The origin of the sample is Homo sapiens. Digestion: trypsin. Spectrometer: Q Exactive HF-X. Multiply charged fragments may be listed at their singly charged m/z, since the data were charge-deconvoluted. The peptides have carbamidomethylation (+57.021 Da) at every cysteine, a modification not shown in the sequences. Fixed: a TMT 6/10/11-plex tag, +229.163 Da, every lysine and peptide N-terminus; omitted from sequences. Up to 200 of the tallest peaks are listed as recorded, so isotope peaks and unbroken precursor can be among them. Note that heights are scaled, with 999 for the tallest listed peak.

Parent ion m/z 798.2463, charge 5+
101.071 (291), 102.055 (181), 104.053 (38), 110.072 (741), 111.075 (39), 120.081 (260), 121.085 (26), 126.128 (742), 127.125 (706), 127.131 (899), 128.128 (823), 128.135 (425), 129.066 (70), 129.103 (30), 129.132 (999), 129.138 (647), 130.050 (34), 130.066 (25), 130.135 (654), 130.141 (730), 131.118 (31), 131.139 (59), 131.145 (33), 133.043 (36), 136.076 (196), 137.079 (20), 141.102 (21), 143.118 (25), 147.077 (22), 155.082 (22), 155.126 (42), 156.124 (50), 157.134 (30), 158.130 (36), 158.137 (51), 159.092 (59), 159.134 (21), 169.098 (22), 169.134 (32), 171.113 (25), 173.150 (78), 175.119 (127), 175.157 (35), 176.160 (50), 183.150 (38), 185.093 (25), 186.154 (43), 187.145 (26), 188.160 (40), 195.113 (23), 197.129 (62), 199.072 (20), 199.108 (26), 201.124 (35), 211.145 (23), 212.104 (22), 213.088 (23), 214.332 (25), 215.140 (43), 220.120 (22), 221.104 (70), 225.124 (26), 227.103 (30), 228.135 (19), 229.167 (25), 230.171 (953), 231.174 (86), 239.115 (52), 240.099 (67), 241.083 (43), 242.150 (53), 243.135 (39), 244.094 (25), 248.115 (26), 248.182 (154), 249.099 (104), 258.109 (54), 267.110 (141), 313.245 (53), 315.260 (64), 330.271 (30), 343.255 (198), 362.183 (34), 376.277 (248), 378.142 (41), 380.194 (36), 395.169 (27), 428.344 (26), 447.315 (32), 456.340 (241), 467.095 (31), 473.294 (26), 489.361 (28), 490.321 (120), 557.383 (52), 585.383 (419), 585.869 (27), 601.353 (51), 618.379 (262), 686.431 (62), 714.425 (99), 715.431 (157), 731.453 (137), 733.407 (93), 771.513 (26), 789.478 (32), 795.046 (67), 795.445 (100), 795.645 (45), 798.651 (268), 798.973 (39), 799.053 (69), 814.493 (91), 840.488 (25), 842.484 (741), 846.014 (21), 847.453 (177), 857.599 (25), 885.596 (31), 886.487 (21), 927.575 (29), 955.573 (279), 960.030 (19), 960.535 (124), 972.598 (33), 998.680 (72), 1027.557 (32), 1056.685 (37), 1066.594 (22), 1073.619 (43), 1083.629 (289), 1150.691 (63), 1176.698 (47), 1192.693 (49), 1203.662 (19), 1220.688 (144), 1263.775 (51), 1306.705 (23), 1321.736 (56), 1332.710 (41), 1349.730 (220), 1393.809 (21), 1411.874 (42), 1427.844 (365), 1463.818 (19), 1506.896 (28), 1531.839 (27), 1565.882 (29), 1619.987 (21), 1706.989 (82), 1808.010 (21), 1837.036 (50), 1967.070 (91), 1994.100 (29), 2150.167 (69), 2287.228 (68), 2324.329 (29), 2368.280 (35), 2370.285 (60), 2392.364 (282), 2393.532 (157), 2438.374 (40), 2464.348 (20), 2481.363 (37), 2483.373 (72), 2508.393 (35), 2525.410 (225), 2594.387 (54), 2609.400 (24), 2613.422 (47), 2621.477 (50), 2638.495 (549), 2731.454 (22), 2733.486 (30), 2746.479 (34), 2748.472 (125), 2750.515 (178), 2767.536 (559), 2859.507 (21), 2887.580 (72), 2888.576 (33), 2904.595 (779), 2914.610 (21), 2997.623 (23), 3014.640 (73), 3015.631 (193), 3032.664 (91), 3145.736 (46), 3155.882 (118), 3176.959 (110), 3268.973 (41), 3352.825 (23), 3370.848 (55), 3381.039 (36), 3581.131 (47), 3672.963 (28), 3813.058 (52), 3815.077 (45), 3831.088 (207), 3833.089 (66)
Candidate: LLEEQLQHEISNKMEEFKILNDQNK
Certainty: 99%
Modifications: only the fixed ones
Chemical formula: C165[13C]16H296N40[15N]4O53S
Monoisotopic mass: 3986.1958 Da
Mass error: -0.2 ppm
Intensity explained: 74%
Bond coverage: 22 of 24
Protein match: Kinectin (KTN1, Q86UP2)
Protein positions: 684-708
Organism: Homo sapiens
Neutral mass: 3986.195 Da
Order taken from the database: M14-E15, F17-K18
Marked peaks: 376.28: y1; 490.32: y2; 618.38: y3; 733.41: y4; 847.45: y5; 960.54: y6; 1073.62: y7; 789.48: y9 2+; 1706.99: y10; 1967.07: y12; 2324.33: y13; 2438.37: y14; 2525.41: y15; 2638.50: y16; 2767.54: y17; 2904.60: y18; 3032.66: y19; 3145.74: y20; 343.26: b1; 456.34: b2; 585.38: b3; 714.43: b4; 842.48: b5; 955.57: b6; 1083.63: b7; 1220.69: b8; 1349.73: b9; 2914.61: b18; 473.29: y2-NH3; 601.35: y3-NH3; 2508.39: y15-NH3; 2621.48: y16-NH3; 2750.52: y17-NH3; 2887.58: y18-NH3; 3014.64: y19-H2O; 3015.63: y19-NH3; 1066.59: b7-NH3; 1203.66: b8-NH3; 1332.71: b9-NH3; 1531.84: b11-H2O; 3352.83: b22-NH3; 315.26: a1; 428.34: a2; 557.38: a3; 686.43: a4; 814.49: a5; 927.58: a6; 1192.69: a8; 1321.74: a9; 1994.10: precursor 2+; 201.12: IS internal; 215.14: LE-CO internal; 225.12: LE-H2O internal; 228.14: LN internal; 239.12: HE-CO internal; 240.10: EQ-H2O internal; 242.15: QL internal; 243.14: LE internal; 244.09: DQ internal; 249.10: HE-H2O internal; 258.11: EQ internal; 267.11: HE internal; 362.18: HEI-H2O internal; 380.19: HEI internal; 395.17: QHE internal; 101.07: imm(Q); 102.06: imm(E); 104.05: imm(M); 110.07: imm(H); 120.08: imm(F); 230.17: whole tag; 126.13: reporter; 127.13: reporter; 127.13: reporter; 128.13: reporter; 128.14: reporter; 129.13: reporter; 129.14: reporter; 130.14: reporter; 130.14: reporter; 131.14: reporter; 131.15: reporter; 111.08: imm(H) iso1; 121.09: imm(F) iso1; 231.17: whole tag iso1; 2888.58: y18-NH3 iso1